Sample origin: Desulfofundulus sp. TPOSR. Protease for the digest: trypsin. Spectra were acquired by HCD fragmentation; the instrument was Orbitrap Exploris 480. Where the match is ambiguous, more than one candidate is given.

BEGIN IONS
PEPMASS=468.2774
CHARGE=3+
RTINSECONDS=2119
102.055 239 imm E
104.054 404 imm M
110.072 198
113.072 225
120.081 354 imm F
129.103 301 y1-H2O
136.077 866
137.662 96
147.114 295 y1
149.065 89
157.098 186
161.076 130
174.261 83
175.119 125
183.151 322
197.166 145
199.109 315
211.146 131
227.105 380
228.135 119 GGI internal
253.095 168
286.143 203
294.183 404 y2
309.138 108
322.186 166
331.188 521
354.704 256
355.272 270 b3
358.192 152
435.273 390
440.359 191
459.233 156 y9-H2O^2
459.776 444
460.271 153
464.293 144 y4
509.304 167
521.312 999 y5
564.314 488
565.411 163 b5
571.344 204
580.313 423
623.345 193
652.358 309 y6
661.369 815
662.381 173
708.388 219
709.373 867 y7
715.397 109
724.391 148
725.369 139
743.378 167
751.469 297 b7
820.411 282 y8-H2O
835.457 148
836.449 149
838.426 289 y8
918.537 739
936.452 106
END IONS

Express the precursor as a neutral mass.
With 1.00728 as the proton mass, (m/z − 1.00728) × 3 = 1401.810 Da.

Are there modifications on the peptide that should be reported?
No, there is none to report.

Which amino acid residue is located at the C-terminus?
K (lysine).

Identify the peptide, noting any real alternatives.
KLLLPEGMGGIFK (high)